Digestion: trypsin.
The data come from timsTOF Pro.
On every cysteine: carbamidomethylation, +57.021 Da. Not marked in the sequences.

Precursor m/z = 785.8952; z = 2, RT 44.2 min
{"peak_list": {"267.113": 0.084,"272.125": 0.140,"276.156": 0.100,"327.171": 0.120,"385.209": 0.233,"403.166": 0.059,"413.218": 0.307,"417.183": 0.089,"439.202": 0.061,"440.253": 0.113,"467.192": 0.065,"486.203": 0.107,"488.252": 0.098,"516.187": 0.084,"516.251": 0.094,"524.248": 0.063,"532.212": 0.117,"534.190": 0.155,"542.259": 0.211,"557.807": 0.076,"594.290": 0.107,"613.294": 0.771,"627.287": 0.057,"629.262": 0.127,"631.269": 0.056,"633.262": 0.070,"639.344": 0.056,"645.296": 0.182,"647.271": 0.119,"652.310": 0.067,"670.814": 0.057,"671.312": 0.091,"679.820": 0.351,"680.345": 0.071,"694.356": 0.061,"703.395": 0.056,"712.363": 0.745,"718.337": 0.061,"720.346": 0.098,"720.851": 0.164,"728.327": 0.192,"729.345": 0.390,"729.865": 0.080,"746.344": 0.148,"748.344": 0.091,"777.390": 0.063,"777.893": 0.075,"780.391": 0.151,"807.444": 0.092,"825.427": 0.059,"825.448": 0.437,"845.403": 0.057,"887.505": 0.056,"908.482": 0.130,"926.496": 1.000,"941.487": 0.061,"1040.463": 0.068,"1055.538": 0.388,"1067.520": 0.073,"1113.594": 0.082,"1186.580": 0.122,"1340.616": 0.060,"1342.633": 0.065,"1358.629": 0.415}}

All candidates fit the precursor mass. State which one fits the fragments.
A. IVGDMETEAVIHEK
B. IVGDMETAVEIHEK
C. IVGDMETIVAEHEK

C = IVGDMETIVAEHEK.

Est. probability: 0.99
Peaks accounted for:
* 276.156 = y2 +EK
* 413.218 = y3 +H
* 542.259 = y4 +E
* 613.294 = y5 +A
* 712.363 = y6 +V
* 825.448 = y7 +I
* 926.496 = y8 +T
* 1055.538 = y9 +E
* 1186.580 = y10 +M
* 1358.629 = y12 +GD
* 679.820 = y12^2
* 729.345 = y13^2 +V
* 385.209 = b4
* 516.251 = b5 +M
* 645.296 = b6 +E
* 746.344 = b7 +T
* 524.248 = y4-H2O
* 694.356 = y6-H2O
* 807.444 = y7-H2O
* 908.482 = y8-H2O
* 1340.616 = y12-H2O
* 670.814 = y12-H2O^2
* 671.312 = y12-NH3^2
* 720.346 = y13-H2O^2
* 627.287 = b6-H2O
* 728.327 = b7-H2O
* 488.252 = a5
* 272.125 = VGD internal
* 403.166 = VGDM internal
* 467.192 = AEHE internal
* 720.851 = y13-H2O^2 iso1